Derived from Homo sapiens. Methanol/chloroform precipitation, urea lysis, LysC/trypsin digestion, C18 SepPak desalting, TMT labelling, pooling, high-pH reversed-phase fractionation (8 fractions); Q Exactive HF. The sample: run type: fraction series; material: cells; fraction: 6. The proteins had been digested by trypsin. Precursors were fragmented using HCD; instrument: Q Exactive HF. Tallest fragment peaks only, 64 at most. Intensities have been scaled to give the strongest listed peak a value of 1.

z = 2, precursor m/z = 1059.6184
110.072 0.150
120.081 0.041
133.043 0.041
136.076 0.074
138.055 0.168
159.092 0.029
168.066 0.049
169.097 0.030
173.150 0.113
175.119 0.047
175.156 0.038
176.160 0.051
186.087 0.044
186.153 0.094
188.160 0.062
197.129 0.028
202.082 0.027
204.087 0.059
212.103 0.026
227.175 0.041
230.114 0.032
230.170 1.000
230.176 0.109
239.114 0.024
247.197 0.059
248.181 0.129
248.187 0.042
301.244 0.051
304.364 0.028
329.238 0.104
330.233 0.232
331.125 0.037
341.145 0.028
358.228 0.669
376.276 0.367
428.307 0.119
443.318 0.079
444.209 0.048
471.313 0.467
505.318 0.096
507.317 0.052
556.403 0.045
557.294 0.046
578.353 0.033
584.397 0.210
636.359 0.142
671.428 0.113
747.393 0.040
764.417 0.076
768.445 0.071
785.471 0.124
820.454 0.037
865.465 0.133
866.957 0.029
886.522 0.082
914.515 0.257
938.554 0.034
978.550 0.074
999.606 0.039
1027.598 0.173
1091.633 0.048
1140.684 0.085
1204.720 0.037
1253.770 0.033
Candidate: [TMT6plex]-QLLSNELLLTQMEK[TMT6plex] - 99%
Error: +2.4 ppm | Matched intensity: 71% | Bonds covered: 13 of 13 | Measured neutral mass: 2117.222 Da | Residues the ladder does not order: none
Peak assignments:
mz,ion
230.170,tag ion
358.228,b1
471.313,b2
376.276,y1
914.515,b6
330.233,a1
584.397,b3
1027.598,b7
636.359,y3
865.465,y5
785.471,b5
671.428,b4
505.318,y2
1140.684,b8
886.522,a6
443.318,a2
764.417,y4
978.550,y6
768.445,b5-NH3
444.209,internal LSNE
1091.633,y7
556.403,a3
227.175,internal LL
747.393,y4-NH3
999.606,a7
331.125,internal SNE
1204.720,y8
1253.770,b9
230.114,internal TQ
202.082,internal SN
212.103,internal TQ-H2O